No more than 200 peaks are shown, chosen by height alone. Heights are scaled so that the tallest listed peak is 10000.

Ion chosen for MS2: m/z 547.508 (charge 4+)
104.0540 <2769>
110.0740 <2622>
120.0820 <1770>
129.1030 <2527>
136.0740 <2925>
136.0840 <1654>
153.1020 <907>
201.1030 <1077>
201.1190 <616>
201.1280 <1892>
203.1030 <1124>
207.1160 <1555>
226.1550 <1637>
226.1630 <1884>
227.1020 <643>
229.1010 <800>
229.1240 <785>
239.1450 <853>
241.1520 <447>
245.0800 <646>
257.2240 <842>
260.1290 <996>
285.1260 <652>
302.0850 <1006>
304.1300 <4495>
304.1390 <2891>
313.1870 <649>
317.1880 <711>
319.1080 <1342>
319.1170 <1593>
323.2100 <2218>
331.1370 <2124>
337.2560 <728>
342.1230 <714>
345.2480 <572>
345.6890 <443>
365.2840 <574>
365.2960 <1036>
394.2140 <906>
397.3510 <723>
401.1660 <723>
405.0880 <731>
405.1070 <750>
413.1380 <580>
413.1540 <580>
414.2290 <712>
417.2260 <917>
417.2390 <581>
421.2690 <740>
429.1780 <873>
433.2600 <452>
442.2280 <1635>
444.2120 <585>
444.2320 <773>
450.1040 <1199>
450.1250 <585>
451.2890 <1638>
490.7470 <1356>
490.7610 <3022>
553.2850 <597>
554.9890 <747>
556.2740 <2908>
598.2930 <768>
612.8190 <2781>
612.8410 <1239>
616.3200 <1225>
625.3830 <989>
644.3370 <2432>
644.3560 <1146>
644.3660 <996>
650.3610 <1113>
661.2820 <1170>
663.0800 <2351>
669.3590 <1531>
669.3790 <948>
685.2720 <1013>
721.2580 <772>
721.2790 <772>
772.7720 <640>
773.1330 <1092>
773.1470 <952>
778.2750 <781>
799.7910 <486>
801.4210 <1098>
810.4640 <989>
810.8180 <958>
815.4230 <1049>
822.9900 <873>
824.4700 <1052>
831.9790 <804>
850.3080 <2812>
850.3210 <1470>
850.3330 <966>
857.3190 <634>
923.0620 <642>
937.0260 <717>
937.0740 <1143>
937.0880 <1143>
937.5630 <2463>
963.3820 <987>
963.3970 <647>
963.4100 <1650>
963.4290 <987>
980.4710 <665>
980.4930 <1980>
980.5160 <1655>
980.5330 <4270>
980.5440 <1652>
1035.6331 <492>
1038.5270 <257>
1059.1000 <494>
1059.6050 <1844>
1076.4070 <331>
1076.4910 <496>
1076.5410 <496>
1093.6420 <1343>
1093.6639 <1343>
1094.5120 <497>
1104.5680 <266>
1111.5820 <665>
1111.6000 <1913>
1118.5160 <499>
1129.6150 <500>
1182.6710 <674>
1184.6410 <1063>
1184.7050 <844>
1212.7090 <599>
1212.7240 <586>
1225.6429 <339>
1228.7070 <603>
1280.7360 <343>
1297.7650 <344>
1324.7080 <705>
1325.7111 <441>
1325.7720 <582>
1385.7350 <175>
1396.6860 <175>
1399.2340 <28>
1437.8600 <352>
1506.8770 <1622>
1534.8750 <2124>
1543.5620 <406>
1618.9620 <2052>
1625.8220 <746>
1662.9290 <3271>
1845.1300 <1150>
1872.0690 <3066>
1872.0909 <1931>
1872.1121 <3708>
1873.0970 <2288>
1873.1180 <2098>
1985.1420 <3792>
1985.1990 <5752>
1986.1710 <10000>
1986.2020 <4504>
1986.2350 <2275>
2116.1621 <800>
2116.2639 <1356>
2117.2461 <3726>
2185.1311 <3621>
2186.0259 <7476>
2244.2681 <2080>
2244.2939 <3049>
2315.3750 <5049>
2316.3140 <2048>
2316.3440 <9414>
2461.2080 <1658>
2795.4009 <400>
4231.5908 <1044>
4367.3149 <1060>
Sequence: SPEDEYELLMPHRISSHF
Probability: 90%
Modified residues: none; Chemical formula: C97H143N25O31S; Share of listed intensity explained: 13%; Cleavages seen: 8 of 17; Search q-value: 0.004; From protein: Germinal center-associated signaling and motility protein (GCSAM, Q8N6F7); Protein positions: 143-160; Taxon: Homo sapiens; Precursor neutral mass: 2186.003 Da; Stretches of unproven order: S1-D4, H12-F18
Identified fragments:
  104.0540 imm(M)
  110.0740 imm(H)
  120.0820 imm(F)
  136.0740 imm(Y)
  401.1660 a4
  429.1780 b4
  442.2280 y7^2
  490.7610 y8^2
  556.2740 y9^2
  612.8190 y10^2
  669.3590 y11^2
  721.2580 b6
  815.4230 y13^2
  850.3080 b7
  963.3820 b8
  980.5160 y8
  1076.4910 b9
  1094.5120 y9-17
  1111.5820 y9

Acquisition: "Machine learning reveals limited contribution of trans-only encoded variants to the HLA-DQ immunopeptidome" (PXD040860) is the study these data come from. This one is from Homo sapiens. Sample conditions: run type: fraction series; strain: IHW09004; material: HLA-homozygous B lymphoblastoid cells; medium: RPMI with 15% fetal bovine serum and sodium pyruvate; extract: HLA-DQ-bound peptides (SPVL3 antibody affinity eluate); fraction: RP-HPLC fraction 24. Sample preparation did not include digestion with a protease. The instrument used was TripleTOF 5600.